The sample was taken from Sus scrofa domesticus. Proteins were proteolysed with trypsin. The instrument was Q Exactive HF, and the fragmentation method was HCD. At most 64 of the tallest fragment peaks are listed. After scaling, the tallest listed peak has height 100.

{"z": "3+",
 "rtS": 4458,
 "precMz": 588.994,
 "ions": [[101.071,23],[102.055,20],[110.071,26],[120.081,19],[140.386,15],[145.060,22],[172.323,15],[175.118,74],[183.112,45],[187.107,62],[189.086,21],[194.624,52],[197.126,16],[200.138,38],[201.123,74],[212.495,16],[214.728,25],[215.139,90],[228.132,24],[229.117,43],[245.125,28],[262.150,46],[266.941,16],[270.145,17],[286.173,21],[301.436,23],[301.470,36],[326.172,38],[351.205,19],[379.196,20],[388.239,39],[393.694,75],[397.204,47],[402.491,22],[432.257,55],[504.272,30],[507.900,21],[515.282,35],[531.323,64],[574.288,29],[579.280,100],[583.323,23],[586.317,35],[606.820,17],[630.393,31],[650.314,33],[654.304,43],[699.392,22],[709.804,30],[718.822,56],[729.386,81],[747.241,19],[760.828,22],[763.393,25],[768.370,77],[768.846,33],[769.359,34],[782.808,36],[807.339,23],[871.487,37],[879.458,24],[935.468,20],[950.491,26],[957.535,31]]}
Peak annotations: [(101.071, "Q immonium"), (110.071, "H immonium"), (175.118, "y1"), (189.086, "b2"), (245.125, "y2-NH3"), (262.150, "y2"), (270.145, "b3-H2O"), (432.257, "y4"), (504.272, "b11²⁺"), (531.323, "y5"), (583.323, "y12²⁺"), (630.393, "y6"), (879.458, "b9"), (957.535, "y10")]
What it could be:
* STVQALHAAGAQVVAVSR	confident
Elemental formula: C75H129N25O24; Backbone bonds with an ion: 10 of 17; Observed mass: 1763.960 Da; Order taken from the database: S1-T2, V3-L6, H7-A8, G10-A11, A15-V16